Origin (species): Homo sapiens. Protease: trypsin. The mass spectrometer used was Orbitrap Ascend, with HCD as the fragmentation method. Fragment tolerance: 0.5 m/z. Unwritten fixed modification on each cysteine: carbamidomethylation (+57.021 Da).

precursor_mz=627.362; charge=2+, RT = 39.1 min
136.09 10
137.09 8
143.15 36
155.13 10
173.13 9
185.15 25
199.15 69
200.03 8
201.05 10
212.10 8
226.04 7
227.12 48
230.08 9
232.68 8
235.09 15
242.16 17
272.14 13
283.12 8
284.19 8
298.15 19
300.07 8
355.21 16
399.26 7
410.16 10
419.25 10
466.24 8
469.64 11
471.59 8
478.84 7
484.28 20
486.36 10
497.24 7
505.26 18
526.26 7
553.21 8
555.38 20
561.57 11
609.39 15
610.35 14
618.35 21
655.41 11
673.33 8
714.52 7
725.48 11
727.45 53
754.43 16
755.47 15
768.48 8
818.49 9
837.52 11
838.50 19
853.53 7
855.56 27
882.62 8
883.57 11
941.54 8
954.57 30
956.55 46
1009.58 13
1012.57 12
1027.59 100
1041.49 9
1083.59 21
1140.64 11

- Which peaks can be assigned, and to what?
  y1 +K(+8) = 155.13 | y2 +S = 242.16 | y3 +L = 355.21 | y4 +E = 484.28 | y5 +A = 555.38 | y7 +TA = 727.45 | y8 +Q = 855.56 | y9 +T = 956.55 | y9(2+) = 478.84 | y10 +A = 1027.59 | y11 +L = 1140.64 | b2 +LL = 227.12 | b3 +A = 298.15 | b4 +T = 399.26 | b10 = 1012.57 | y4-18 = 466.24 | y6-17 = 609.39 | y8-18 = 837.52 | y8-17 = 838.50 | y10-18 = 1009.58 | a2 = 199.15 | parent-18(2+) = 618.35

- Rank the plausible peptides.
  LLATQTAAELSK(+8)
Confidence: near certain